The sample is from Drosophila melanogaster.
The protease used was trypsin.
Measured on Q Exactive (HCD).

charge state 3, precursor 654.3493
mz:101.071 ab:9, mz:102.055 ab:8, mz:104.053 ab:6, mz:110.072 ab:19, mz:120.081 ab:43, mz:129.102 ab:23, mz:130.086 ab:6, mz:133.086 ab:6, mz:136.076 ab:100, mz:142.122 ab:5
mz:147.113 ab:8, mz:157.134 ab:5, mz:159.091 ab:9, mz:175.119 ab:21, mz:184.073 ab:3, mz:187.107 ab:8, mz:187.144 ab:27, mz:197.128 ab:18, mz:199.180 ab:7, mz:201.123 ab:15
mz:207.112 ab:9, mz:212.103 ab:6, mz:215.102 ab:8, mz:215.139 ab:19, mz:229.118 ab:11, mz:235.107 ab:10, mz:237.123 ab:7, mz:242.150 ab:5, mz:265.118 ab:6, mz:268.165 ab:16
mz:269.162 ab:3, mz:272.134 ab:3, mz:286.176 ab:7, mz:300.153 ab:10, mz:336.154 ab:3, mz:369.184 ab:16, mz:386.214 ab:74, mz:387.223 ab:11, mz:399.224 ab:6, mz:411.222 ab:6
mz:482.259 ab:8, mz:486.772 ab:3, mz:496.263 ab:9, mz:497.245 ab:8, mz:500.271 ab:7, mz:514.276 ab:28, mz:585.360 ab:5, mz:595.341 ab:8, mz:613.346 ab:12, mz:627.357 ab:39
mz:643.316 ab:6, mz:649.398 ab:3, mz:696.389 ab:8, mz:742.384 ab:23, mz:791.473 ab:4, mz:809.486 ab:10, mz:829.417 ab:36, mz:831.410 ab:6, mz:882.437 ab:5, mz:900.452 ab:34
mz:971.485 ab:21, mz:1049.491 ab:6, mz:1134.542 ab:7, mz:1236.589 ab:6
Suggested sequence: LTAIDVLTYAASDLQPNR 99%
PTMs: none | Elemental formula: C86H141N23O29 | Calculated mass: 1960.0266 Da | Precursor mass error: -0.2 ppm | Bond coverage: 11 of 17 | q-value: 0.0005 | Protein match: U5 small nuclear ribonucleoprotein 200 kDa helicase (Brr2, Q9VUV9) | Residues: 1570-1587 | Organism: Drosophila melanogaster | Observed mass: 1960.026 Da | Order taken from the database: L1-T2, I4-T8, P16-N17
Peak labels:
m/z 175.12: y1 +R
m/z 386.21: y3 +PN
m/z 514.28: y4 +Q
m/z 627.36: y5 +L
m/z 742.38: y6 +D
m/z 829.42: y7 +S
m/z 900.45: y8 +A
m/z 971.49: y9 +A
m/z 1134.54: y10 +Y
m/z 215.14: b2 +LT
m/z 286.18: b3 +A
m/z 272.13: y2-NH3
m/z 369.18: y3-NH3
m/z 496.26: y4-H2O
m/z 497.25: y4-NH3
m/z 882.44: y8-H2O
m/z 197.13: b2-H2O
m/z 268.17: b3-H2O
m/z 595.34: b6-H2O
m/z 187.14: a2
m/z 187.11: internal DV-CO
m/z 201.12: internal ID-CO
m/z 207.11: internal YA-CO
m/z 212.10: internal PN
m/z 215.10: internal DV
m/z 229.12: internal ID
m/z 235.11: internal YA
m/z 237.12: internal TY-CO
m/z 242.15: internal LQ
m/z 265.12: internal TY
m/z 300.15: internal AID
m/z 336.15: internal TYA
m/z 399.22: internal AIDV
m/z 101.07: imm. Q
m/z 136.08: imm. Y